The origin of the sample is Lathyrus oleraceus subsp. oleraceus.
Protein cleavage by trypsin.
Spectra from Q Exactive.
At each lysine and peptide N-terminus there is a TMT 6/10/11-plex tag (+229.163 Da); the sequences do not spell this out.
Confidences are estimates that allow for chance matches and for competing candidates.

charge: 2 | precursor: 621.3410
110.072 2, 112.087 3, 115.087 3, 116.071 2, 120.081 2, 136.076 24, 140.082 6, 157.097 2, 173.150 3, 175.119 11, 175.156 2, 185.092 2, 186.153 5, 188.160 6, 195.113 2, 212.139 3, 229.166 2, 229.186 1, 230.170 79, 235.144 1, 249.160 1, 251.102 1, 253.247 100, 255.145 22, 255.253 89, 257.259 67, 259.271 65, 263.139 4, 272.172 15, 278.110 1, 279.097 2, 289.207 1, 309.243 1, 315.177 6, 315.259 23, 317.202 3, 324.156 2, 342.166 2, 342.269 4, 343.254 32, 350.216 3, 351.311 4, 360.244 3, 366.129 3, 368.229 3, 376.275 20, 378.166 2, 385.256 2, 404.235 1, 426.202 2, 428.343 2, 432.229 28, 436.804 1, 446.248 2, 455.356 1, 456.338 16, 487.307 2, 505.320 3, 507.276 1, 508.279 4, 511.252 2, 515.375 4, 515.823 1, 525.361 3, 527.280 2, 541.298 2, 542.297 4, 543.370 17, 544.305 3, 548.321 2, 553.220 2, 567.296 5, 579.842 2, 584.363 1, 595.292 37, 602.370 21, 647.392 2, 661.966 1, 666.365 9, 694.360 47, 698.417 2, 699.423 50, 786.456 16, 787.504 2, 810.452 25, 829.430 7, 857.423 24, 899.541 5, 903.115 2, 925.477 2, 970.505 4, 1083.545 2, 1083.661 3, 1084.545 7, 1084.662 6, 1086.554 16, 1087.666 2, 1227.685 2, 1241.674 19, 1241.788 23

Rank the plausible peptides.
SDYVYLPR
Reliability: very high, 99%

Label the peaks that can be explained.
y1+ at 175.119, y2+ at 272.172, y3+ at 385.256, y4+ at 548.321, y5+ at 647.392, y6+ at 810.452, y7+ at 925.477, b1+ at 317.202, b2+ at 432.229, b3+ at 595.292, b4+ at 694.360, b5+ at 857.423, b6+ at 970.505, y2-NH3+ at 255.145, y3-NH3+ at 368.229, a1+ at 289.207, a2+ at 404.235, a3+ at 567.296, a4+ at 666.365, a5+ at 829.430, p+ at 1241.674, int(DYV) at 378.166, int(YVY) at 426.202, immonium R-NH3 at 112.087, immonium Y at 136.076, intact tag at 230.170

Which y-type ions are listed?
y1, y2, y3, y4, y5, y6 and y7.

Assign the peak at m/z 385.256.
The ion y3+ accounts for m/z 385.256: the last 3 residues (LPR), charge 1+.